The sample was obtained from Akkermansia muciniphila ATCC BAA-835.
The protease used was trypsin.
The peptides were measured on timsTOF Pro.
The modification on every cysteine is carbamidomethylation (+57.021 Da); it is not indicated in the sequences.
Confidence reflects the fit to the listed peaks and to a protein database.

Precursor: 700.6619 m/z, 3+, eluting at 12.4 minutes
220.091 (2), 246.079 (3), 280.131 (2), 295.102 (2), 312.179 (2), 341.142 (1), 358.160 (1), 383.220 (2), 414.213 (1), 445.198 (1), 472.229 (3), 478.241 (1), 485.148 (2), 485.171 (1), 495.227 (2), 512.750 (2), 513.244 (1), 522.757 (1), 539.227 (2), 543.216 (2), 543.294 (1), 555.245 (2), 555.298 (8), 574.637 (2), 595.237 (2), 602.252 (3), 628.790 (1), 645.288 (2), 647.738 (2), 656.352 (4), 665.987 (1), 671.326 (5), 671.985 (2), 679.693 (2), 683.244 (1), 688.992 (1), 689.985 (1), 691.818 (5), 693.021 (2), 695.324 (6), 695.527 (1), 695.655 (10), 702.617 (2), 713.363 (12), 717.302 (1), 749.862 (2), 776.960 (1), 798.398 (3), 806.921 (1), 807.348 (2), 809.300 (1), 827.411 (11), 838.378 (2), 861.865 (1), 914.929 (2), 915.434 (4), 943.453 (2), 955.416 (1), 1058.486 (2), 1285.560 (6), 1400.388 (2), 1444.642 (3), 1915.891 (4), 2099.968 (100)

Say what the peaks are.
y2+ 312.179
y3+ 383.220
y5+ 555.298
y6+ 656.352
y7+ 713.363
y8+ 827.411
y8++ 414.213
y9++ 478.241
y14++ 749.862
y17++ 914.929
y18+ 1915.891
b6+ 602.252
b9+ 943.453
b10+ 1058.486
b14+ 1444.642
y10-H2O++ 512.750
y10-NH3++ 513.244
y13-NH3++ 691.818
precursor+ 2099.968
int. LED 358.160
y17++ 13C 915.434

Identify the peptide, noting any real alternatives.
1. SPSGCLVLEDSQNGTTAAHR (confidence 0.99)

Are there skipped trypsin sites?
Missed sites: 0.

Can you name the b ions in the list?
b6, b9, b10 and b14.

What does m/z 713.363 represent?
m/z: 713.363 | Ion: y7+ | Description: the last 7 residues (GTTAAHR), charge 1+

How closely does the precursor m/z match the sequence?
Expected m/z 700.6640; deviation -3.0 ppm.